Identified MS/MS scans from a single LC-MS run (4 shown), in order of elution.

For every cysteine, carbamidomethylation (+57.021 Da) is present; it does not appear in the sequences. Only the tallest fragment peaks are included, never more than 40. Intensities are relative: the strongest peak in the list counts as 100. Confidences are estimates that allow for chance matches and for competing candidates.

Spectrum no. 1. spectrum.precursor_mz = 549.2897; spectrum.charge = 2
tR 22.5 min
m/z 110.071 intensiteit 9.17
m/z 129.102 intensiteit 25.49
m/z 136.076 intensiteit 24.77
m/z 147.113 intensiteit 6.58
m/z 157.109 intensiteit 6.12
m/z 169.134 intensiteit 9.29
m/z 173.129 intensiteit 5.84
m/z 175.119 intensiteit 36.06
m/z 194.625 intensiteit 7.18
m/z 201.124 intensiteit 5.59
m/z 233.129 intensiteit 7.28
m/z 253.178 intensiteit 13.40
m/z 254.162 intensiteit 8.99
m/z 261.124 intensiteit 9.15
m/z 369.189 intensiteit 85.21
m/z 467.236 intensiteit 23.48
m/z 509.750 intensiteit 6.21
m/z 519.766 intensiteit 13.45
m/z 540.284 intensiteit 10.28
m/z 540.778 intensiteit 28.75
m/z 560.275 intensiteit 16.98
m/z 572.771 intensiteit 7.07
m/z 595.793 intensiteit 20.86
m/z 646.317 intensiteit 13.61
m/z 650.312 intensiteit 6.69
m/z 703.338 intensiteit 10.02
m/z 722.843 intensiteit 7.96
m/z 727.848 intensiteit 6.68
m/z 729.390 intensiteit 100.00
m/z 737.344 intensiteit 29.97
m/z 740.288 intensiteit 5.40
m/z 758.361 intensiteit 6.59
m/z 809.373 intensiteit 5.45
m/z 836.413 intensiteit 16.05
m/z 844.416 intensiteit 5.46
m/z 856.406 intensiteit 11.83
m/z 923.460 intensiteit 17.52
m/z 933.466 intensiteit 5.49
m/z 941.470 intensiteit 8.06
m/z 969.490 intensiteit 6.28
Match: RPDPGALTDR
Assignment confidence: strong, 90%
Ions assigned:
m/z 110.071 intensiteit 9.17 "unknown"
m/z 129.102 intensiteit 25.49 "unknown"
m/z 136.076 intensiteit 24.77 "unknown"
m/z 147.113 intensiteit 6.58 "unknown"
m/z 157.109 intensiteit 6.12 "y1-H2O"
m/z 169.134 intensiteit 9.29 "unknown"
m/z 173.129 intensiteit 5.84 "unknown"
m/z 175.119 intensiteit 36.06 "y1"
m/z 194.625 intensiteit 7.18 "unknown"
m/z 201.124 intensiteit 5.59 "unknown"
m/z 233.129 intensiteit 7.28 "unknown"
m/z 253.178 intensiteit 13.40 "unknown"
m/z 254.162 intensiteit 8.99 "b2"
m/z 261.124 intensiteit 9.15 "unknown"
m/z 369.189 intensiteit 85.21 "b3"
m/z 467.236 intensiteit 23.48 "unknown"
m/z 509.750 intensiteit 6.21 "unknown"
m/z 519.766 intensiteit 13.45 "unknown"
m/z 540.284 intensiteit 10.28 "precursor-H2O^2"
m/z 540.778 intensiteit 28.75 "precursor-NH3^2"
m/z 560.275 intensiteit 16.98 "unknown"
m/z 572.771 intensiteit 7.07 "unknown"
m/z 595.793 intensiteit 20.86 "unknown"
m/z 646.317 intensiteit 13.61 "unknown"
m/z 650.312 intensiteit 6.69 "unknown"
m/z 703.338 intensiteit 10.02 "unknown"
m/z 722.843 intensiteit 7.96 "unknown"
m/z 727.848 intensiteit 6.68 "unknown"
m/z 729.390 intensiteit 100.00 "y7"
m/z 737.344 intensiteit 29.97 "unknown"
m/z 740.288 intensiteit 5.40 "unknown"
m/z 758.361 intensiteit 6.59 "unknown"
m/z 809.373 intensiteit 5.45 "unknown"
m/z 836.413 intensiteit 16.05 "unknown"
m/z 844.416 intensiteit 5.46 "y8"
m/z 856.406 intensiteit 11.83 "unknown"
m/z 923.460 intensiteit 17.52 "b9"
m/z 933.466 intensiteit 5.49 "unknown"
m/z 941.470 intensiteit 8.06 "y9"
m/z 969.490 intensiteit 6.28 "unknown"
Another precursor seems to contribute: YPVSSSEATR/2 at m/z 548.77, with 261.12 = b2 | 650.31 = y6 | 737.34 = y7 | 836.41 = y8 | 933.47 = y9

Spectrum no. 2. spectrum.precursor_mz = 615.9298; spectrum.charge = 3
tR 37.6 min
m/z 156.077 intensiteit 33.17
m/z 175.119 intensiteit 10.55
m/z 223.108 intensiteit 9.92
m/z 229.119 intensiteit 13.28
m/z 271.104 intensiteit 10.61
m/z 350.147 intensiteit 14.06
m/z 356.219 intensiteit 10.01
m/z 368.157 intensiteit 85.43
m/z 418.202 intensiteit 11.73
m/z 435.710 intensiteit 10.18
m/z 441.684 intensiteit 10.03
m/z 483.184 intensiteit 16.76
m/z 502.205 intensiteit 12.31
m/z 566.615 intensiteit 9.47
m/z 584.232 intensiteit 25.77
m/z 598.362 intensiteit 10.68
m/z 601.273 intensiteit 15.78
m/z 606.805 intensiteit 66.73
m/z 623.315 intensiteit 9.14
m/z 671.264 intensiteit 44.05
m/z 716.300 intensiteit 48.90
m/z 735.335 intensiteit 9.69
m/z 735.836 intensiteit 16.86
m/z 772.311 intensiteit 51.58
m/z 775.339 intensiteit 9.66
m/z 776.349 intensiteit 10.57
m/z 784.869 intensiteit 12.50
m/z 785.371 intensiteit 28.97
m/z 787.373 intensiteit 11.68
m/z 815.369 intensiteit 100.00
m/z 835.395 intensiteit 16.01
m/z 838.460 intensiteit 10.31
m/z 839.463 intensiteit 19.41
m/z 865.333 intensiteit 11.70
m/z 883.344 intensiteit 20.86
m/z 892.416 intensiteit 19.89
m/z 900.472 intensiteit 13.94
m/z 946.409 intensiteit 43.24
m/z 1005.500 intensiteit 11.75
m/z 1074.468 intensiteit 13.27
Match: SYNHVDVMQTSTDPDH
Assignment confidence: very strong, 99%
Ions assigned:
m/z 156.077 intensiteit 33.17 "y1"
m/z 175.119 intensiteit 10.55 "unknown"
m/z 223.108 intensiteit 9.92 "a2"
m/z 229.119 intensiteit 13.28 "unknown"
m/z 271.104 intensiteit 10.61 "y2"
m/z 350.147 intensiteit 14.06 "y3-H2O"
m/z 356.219 intensiteit 10.01 "unknown"
m/z 368.157 intensiteit 85.43 "y3"
m/z 418.202 intensiteit 11.73 "unknown"
m/z 435.710 intensiteit 10.18 "unknown"
m/z 441.684 intensiteit 10.03 "y8-H2O^2"
m/z 483.184 intensiteit 16.76 "y4"
m/z 502.205 intensiteit 12.31 "b4"
m/z 566.615 intensiteit 9.47 "unknown"
m/z 584.232 intensiteit 25.77 "y5"
m/z 598.362 intensiteit 10.68 "unknown"
m/z 601.273 intensiteit 15.78 "b5"
m/z 606.805 intensiteit 66.73 "unknown"
m/z 623.315 intensiteit 9.14 "unknown"
m/z 671.264 intensiteit 44.05 "y6"
m/z 716.300 intensiteit 48.90 "b6"
m/z 735.335 intensiteit 9.69 "unknown"
m/z 735.836 intensiteit 16.86 "unknown"
m/z 772.311 intensiteit 51.58 "y7"
m/z 775.339 intensiteit 9.66 "unknown"
m/z 776.349 intensiteit 10.57 "unknown"
m/z 784.869 intensiteit 12.50 "unknown"
m/z 785.371 intensiteit 28.97 "unknown"
m/z 787.373 intensiteit 11.68 "a7"
m/z 815.369 intensiteit 100.00 "b7"
m/z 835.395 intensiteit 16.01 "unknown"
m/z 838.460 intensiteit 10.31 "unknown"
m/z 839.463 intensiteit 19.41 "unknown"
m/z 865.333 intensiteit 11.70 "unknown"
m/z 883.344 intensiteit 20.86 "y8-NH3"
m/z 892.416 intensiteit 19.89 "unknown"
m/z 900.472 intensiteit 13.94 "unknown"
m/z 946.409 intensiteit 43.24 "b8"
m/z 1005.500 intensiteit 11.75 "unknown"
m/z 1074.468 intensiteit 13.27 "b9"

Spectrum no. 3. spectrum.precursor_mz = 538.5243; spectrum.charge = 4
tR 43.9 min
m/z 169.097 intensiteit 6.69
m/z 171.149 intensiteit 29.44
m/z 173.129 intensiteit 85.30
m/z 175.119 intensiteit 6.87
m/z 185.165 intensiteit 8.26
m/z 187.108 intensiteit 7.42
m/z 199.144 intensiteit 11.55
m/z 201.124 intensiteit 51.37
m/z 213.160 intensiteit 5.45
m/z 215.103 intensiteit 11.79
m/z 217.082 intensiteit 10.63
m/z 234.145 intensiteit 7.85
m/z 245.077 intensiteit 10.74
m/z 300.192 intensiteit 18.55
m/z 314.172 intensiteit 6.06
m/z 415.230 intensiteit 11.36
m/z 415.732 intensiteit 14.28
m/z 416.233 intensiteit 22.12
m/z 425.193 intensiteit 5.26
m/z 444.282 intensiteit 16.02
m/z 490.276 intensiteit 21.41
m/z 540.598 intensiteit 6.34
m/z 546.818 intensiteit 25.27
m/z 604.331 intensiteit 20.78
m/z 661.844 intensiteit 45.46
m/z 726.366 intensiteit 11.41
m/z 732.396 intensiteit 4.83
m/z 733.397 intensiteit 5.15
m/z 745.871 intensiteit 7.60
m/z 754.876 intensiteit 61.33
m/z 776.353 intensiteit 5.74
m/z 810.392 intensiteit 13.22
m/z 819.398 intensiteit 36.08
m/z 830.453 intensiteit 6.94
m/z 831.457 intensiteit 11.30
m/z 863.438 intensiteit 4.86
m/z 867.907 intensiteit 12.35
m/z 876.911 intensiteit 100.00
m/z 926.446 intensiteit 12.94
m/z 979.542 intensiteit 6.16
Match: SLVVDEGEDDLGQGRHPLSK
Assignment confidence: very strong, 99%
Ions assigned:
m/z 169.097 intensiteit 6.69 "unknown"
m/z 171.149 intensiteit 29.44 "internal VV-CO"
m/z 173.129 intensiteit 85.30 "a2"
m/z 175.119 intensiteit 6.87 "unknown"
m/z 185.165 intensiteit 8.26 "internal LV-CO"
m/z 187.108 intensiteit 7.42 "internal VD-CO"
m/z 199.144 intensiteit 11.55 "internal VV"
m/z 201.124 intensiteit 51.37 "b2"
m/z 213.160 intensiteit 5.45 "internal LV"
m/z 215.103 intensiteit 11.79 "internal VD"
m/z 217.082 intensiteit 10.63 "internal DE-CO"
m/z 234.145 intensiteit 7.85 "y2"
m/z 245.077 intensiteit 10.74 "internal DE"
m/z 300.192 intensiteit 18.55 "b3"
m/z 314.172 intensiteit 6.06 "internal VVD"
m/z 415.230 intensiteit 11.36 "unknown"
m/z 415.732 intensiteit 14.28 "unknown"
m/z 416.233 intensiteit 22.12 "unknown"
m/z 425.193 intensiteit 5.26 "unknown"
m/z 444.282 intensiteit 16.02 "y4"
m/z 490.276 intensiteit 21.41 "y9^2"
m/z 540.598 intensiteit 6.34 "unknown"
m/z 546.818 intensiteit 25.27 "y10^2"
m/z 604.331 intensiteit 20.78 "y11^2"
m/z 661.844 intensiteit 45.46 "y12^2"
m/z 726.366 intensiteit 11.41 "y13^2"
m/z 732.396 intensiteit 4.83 "unknown"
m/z 733.397 intensiteit 5.15 "unknown"
m/z 745.871 intensiteit 7.60 "y14-H2O^2"
m/z 754.876 intensiteit 61.33 "y14^2"
m/z 776.353 intensiteit 5.74 "unknown"
m/z 810.392 intensiteit 13.22 "y15-H2O^2"
m/z 819.398 intensiteit 36.08 "y15^2"
m/z 830.453 intensiteit 6.94 "unknown"
m/z 831.457 intensiteit 11.30 "unknown"
m/z 863.438 intensiteit 4.86 "unknown"
m/z 867.907 intensiteit 12.35 "y16-H2O^2"
m/z 876.911 intensiteit 100.00 "y16^2"
m/z 926.446 intensiteit 12.94 "y17^2"
m/z 979.542 intensiteit 6.16 "y9"

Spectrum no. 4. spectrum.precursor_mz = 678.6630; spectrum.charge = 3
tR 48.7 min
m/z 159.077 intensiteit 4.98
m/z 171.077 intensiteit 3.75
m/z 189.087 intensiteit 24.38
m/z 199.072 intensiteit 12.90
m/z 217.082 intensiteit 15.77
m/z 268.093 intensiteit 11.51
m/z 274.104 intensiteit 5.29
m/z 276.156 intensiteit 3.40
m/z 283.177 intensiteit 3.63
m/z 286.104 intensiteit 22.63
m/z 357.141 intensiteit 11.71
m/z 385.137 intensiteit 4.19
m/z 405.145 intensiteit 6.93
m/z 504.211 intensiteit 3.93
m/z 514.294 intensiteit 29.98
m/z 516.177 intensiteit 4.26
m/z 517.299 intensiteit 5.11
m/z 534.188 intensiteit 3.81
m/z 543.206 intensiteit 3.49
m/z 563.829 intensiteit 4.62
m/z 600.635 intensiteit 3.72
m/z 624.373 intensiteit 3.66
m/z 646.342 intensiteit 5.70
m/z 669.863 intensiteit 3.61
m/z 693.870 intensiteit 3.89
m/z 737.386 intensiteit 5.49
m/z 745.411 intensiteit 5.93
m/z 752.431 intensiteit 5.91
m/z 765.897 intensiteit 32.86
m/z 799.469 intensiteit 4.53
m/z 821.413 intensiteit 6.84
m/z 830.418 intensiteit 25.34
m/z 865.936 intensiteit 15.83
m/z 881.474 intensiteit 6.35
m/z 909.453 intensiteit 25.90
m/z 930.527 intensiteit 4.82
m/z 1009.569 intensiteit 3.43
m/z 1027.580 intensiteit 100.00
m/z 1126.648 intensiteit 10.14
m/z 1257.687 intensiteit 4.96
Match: DTSAEGSEMVPGKVELQEK
Assignment confidence: very strong, 99%
Ions assigned:
m/z 159.077 intensiteit 4.98 "internal SA"
m/z 171.077 intensiteit 3.75 "unknown"
m/z 189.087 intensiteit 24.38 "a2"
m/z 199.072 intensiteit 12.90 "b2-H2O"
m/z 217.082 intensiteit 15.77 "b2"
m/z 268.093 intensiteit 11.51 "unknown"
m/z 274.104 intensiteit 5.29 "internal EGS"
m/z 276.156 intensiteit 3.40 "y2"
m/z 283.177 intensiteit 3.63 "internal PGK"
m/z 286.104 intensiteit 22.63 "b3-H2O"
m/z 357.141 intensiteit 11.71 "b4-H2O"
m/z 385.137 intensiteit 4.19 "unknown"
m/z 405.145 intensiteit 6.93 "internal GSEM"
m/z 504.211 intensiteit 3.93 "unknown"
m/z 514.294 intensiteit 29.98 "y9^2"
m/z 516.177 intensiteit 4.26 "unknown"
m/z 517.299 intensiteit 5.11 "y4"
m/z 534.188 intensiteit 3.81 "unknown"
m/z 543.206 intensiteit 3.49 "b6-H2O"
m/z 563.829 intensiteit 4.62 "y10^2"
m/z 600.635 intensiteit 3.72 "unknown"
m/z 624.373 intensiteit 3.66 "internal PGKVEL"
m/z 646.342 intensiteit 5.70 "y5"
m/z 669.863 intensiteit 3.61 "unknown"
m/z 693.870 intensiteit 3.89 "y12^2"
m/z 737.386 intensiteit 5.49 "y13^2"
m/z 745.411 intensiteit 5.93 "y6"
m/z 752.431 intensiteit 5.91 "unknown"
m/z 765.897 intensiteit 32.86 "y14^2"
m/z 799.469 intensiteit 4.53 "unknown"
m/z 821.413 intensiteit 6.84 "y15-H2O^2"
m/z 830.418 intensiteit 25.34 "y15^2"
m/z 865.936 intensiteit 15.83 "y16^2"
m/z 881.474 intensiteit 6.35 "unknown"
m/z 909.453 intensiteit 25.90 "y17^2"
m/z 930.527 intensiteit 4.82 "y8"
m/z 1009.569 intensiteit 3.43 "y9-H2O"
m/z 1027.580 intensiteit 100.00 "y9"
m/z 1126.648 intensiteit 10.14 "y10"
m/z 1257.687 intensiteit 4.96 "y11"

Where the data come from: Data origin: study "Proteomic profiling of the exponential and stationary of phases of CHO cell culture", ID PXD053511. Source organism: Cricetulus griseus. The sample: strain: CHO-K1GS (non-antibody producing); material: cell pellet; medium: CD FortiCHO with 4 mM L-glutamine; treatment: cycloheximide before harvest; dose: 100 µg/ml for 5 min; time: 96 h (exponential phase). Cleavage enzyme: trypsin. The fragmentation method was HCD, and the measurements were made on Orbitrap Eclipse.